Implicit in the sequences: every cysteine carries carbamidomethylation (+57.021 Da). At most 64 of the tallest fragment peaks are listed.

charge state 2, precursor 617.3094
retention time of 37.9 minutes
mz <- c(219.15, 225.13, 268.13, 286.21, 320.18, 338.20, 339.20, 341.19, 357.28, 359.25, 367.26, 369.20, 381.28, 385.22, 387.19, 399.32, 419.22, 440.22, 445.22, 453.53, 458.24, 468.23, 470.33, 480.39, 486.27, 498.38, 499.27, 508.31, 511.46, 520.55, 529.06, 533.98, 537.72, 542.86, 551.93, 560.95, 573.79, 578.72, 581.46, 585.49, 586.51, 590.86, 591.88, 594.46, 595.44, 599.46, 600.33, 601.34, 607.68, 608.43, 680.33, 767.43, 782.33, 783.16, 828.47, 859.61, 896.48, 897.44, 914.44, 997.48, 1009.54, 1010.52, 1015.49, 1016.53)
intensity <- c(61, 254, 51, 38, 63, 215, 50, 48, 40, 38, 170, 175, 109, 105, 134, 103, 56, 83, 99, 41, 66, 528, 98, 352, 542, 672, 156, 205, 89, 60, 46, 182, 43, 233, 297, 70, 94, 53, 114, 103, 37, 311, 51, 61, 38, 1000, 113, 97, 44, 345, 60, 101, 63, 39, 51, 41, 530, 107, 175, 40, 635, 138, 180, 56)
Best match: SHLGKEDFTSL
Confidence in the match: 0.99
Runners-up: none
Modifications: none
Chemical formula: C54H84N14O19
Calculated mass: 1232.6037 Da
Precursor error: +0.4 ppm
Intensity explained: 34%
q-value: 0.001
Species: Homo sapiens
Observed mass: 1232.604 Da
Order taken from the database: G4-D7
Ions assigned: 219.15 y2 | 896.48 y8 | 1009.54 y9 | 573.79 y10^2+ | 225.13 b2 | 338.20 b3 | 767.43 b7 | 914.44 b8 | 1015.49 b9 | 508.31 b9^2+ | 551.93 b10^2+ | 997.48 b9-18 | 367.26 a4 | 608.43 precursor-18^2+ | 1010.52 y9 13C | 1016.53 b9 13C

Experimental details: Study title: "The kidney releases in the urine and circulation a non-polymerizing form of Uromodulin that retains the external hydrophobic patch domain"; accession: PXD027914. The sample was obtained from Homo sapiens. The proteins were cleaved with chymotrypsin. Fragmentation used: CID. Fragments were measured at unit resolution, so match them within 0.5 m/z.